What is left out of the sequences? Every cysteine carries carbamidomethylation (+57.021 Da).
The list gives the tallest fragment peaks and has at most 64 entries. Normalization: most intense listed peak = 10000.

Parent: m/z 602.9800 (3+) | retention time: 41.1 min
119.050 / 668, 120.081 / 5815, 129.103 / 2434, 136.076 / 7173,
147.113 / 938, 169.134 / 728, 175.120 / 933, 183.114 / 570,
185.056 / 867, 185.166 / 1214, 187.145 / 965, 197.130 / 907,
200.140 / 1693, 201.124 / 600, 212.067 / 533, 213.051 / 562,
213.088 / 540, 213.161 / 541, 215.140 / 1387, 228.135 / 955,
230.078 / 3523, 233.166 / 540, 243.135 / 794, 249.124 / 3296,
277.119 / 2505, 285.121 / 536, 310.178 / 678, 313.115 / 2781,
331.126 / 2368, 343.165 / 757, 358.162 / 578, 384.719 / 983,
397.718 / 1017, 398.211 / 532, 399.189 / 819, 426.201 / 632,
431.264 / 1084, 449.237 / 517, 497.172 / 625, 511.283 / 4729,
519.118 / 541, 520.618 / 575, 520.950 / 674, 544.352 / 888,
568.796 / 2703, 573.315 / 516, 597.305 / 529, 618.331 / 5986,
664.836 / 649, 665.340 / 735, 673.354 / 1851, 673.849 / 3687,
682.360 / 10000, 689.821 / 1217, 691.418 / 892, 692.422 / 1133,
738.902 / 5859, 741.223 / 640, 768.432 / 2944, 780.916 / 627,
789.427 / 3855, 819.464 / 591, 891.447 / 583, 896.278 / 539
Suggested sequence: DNTLQVDINGFTTGRR
Match probability: 0.90
Modified residues: none
Calculated mass: 1805.9020 Da
Mass error: +8.9 ppm
Backbone bonds with an ion: 8 of 15
From protein: Transforming growth factor beta-1 proprotein (TGFB1, P01137)
Position in protein: 229-244
Observed mass: 1805.918 Da
Residues the ladder does not order: D1-N2, I8-N9, G10-R15
What each peak is: {"175.120": "y1 +R", "397.718": "y7++", "511.283": "y9++ +IN", "568.796": "y10++ +D", "618.331": "y11++ +V", "682.360": "y12++ +Q", "738.902": "y13++ +L", "789.427": "y14++ +T", "230.078": "b2 +DN", "331.126": "b3 +T", "573.315": "y5-NH3", "891.447": "y8-NH3", "673.354": "y12-H2O++", "673.849": "y12-NH3++", "780.916": "y14-NH3++", "212.067": "b2-H2O", "213.051": "b2-NH3", "313.115": "b3-H2O", "426.201": "b4-H2O", "597.305": "p-NH3+++", "187.145": "int TL-CO", "197.130": "int TL-H2O", "200.140": "int QV-CO", "215.140": "int TL", "228.135": "int QV", "249.124": "int FT", "343.165": "int QVD", "120.081": "F immonium"}

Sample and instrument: The material is from Homo sapiens. Enzyme used for proteolysis: trypsin. Tandem mass spectra were obtained by HCD.